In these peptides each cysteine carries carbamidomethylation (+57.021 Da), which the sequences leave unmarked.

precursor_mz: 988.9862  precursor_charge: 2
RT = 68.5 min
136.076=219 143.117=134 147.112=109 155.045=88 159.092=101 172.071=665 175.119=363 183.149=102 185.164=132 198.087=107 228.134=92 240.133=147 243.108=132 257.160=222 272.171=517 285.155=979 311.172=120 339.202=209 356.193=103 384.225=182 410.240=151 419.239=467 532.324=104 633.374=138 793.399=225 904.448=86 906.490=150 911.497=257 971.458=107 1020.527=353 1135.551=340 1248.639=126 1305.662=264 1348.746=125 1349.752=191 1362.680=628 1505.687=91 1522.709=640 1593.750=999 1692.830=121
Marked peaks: 175.12 y1, 272.17 y2, 419.24 y3, 532.32 y4, 633.37 y5, 793.40 y6, 906.49 y7, 1020.53 y8, 1135.55 y9, 1248.64 y10, 1305.66 y11, 1362.68 y12, 1522.71 y13, 1593.75 y14, 1692.83 y15, 172.07 b2, 285.16 b3, 384.23 b4, 1505.69 y13-NH3, 155.05 b2-NH3, 257.16 a3, 228.13 internal-NL
Top hit: GNLVACGGLDNLCTIFPR (prob. 99%)
Mods: only the fixed ones
Chemical formula: C84H137N25O26S2
Bonds covered: 16 of 17
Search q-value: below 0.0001
Precursor neutral mass: 1975.958 Da

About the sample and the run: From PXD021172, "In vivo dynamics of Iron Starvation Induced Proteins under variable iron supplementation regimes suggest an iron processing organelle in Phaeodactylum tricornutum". The sample comes from Phaeodactylum tricornutum. The sample: material: cells. Protease: trypsin. These spectra were measured on Q Exactive Plus.